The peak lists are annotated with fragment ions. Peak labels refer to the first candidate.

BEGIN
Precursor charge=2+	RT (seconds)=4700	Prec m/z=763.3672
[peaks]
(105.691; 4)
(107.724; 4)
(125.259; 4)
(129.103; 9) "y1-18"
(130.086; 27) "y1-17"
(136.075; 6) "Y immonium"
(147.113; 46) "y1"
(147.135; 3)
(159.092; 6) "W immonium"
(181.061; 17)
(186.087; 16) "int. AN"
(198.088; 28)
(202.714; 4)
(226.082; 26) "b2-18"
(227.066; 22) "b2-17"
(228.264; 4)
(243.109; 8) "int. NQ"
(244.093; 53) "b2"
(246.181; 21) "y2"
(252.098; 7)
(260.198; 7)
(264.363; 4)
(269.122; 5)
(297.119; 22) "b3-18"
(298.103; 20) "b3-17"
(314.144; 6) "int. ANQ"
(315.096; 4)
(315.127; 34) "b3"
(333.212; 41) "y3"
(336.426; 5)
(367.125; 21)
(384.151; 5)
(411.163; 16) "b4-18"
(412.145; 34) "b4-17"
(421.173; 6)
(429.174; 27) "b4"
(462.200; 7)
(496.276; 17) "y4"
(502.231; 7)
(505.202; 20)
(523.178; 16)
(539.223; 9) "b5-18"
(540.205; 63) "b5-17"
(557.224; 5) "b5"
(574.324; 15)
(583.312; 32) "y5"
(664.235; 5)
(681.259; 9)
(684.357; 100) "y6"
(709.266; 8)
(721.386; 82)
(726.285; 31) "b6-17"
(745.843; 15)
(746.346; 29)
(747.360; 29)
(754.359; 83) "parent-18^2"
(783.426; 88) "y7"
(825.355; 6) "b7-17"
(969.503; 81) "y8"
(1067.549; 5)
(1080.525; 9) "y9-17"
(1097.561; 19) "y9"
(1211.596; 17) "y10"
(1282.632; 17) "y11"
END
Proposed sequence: QDANQWVTSYSVK
Probability: 0.99
Close rivals: n/a
PTMs: none | Molecular formula: C67H100N18O23 | Error: -0.7 ppm | Protein match: Uncharacterized protein (NEMVEDRAFT_v1g247592, A7SV43) | Protein positions: 1044-1056 | Species: Nematostella vectensis | Precursor neutral mass: 1524.720 Da

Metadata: The origin of the sample is Nematostella vectensis. Peptides were produced with trypsin as the protease. Data were collected with HCD fragmentation on Q Exactive.